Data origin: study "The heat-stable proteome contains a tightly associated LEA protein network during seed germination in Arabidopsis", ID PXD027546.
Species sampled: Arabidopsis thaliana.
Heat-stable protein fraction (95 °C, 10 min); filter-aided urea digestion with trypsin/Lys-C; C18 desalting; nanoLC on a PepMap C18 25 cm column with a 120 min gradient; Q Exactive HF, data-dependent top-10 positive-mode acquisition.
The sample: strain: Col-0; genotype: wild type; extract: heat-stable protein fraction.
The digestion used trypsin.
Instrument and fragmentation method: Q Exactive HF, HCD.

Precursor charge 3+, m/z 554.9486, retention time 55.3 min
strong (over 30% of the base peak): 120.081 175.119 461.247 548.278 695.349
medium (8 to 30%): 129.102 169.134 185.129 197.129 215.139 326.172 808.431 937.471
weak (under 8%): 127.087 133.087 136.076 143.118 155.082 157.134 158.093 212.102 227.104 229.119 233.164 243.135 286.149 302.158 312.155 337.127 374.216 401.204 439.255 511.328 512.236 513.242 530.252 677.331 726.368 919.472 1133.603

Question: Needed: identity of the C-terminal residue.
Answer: Arginine, written R.

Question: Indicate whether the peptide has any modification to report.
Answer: No, there is none to report.

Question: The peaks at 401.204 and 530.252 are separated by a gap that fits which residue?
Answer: The residue matching the gap of 129.048 is glutamate (E), residue mass 129.043.

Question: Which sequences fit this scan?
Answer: IAESEPVELFSSAQR, almost certain, 99%

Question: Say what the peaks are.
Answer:
  175.119 y(1) +R
  374.216 y(3) +AQ
  461.247 y(4) +S
  548.278 y(5) +S
  695.349 y(6) +F
  808.431 y(7) +L
  937.471 y(8) +E
  1133.603 y(10) +PV
  185.129 b(2) +IA
  401.204 b(4) +ES
  530.252 b(5) +E
  726.368 b(7) +PV
  158.093 y(1)-NH3
  286.149 y(2)-NH3
  919.472 y(8)-H2O
  512.236 b(5)-H2O
  157.134 a(2)
  169.134 int PV-CO
  197.129 int PV
  215.139 int EL-CO
  227.104 int EP
  229.119 int VE
  243.135 int EL
  326.172 int EPV
  439.255 int PVEL
  120.081 imm F

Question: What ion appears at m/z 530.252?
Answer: The ion b(5) accounts for m/z 530.252: the first 5 residues (IAESE), charge 1+.

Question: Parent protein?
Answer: SEED MATURATION PROTEIN 1 (SMP1, Q9LE44), residues 38 to 52.

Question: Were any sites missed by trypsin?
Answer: Missed sites: 0.